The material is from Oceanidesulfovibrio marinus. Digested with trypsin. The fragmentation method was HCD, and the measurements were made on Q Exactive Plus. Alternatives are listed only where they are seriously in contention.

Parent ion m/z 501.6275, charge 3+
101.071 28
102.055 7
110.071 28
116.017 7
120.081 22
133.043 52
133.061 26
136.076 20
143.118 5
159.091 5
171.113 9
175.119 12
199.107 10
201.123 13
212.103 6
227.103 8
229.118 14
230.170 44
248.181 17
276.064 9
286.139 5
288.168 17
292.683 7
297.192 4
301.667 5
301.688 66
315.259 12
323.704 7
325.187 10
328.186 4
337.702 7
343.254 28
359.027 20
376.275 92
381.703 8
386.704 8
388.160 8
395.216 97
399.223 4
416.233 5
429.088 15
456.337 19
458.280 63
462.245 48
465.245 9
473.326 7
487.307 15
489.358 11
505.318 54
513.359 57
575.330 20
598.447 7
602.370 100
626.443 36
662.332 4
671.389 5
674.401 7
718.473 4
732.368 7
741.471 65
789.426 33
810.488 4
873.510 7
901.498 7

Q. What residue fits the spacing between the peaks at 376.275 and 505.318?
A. Subtraction gives 129.043, which matches the residue mass of glutamate (E) (129.043).

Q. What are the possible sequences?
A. (+229.16)-LLGIDC(+57.02)PEK(+229.16) - 99%

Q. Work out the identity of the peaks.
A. 102.055 immonium E, 133.043 immonium C(cam), 143.118 LG-CO internal, 171.113 LG internal, 199.107 PE-CO internal, 201.123 ID-CO internal, 227.103 PE internal, 229.118 ID internal, 230.170 cleaved tag, 276.064 DC(+57.02) internal, 286.139 GID internal, 292.683 y3-H2O++, 301.688 y3++, 315.259 a1, 343.254 b1, 376.275 y1, 381.703 y4++, 399.223 LGID internal, 456.337 b2, 487.307 y2-H2O, 505.318 y2, 513.359 b3, 598.447 a4, 602.370 y3, 626.443 b4, 741.471 b5, 873.510 a6, 901.498 b6

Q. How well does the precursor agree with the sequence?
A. Error +1.8 ppm vs. calculated m/z 501.6266.

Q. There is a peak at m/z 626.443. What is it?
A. What appears at m/z 626.443 is b4, namely the first 4 residues (LLGI), charge 1+.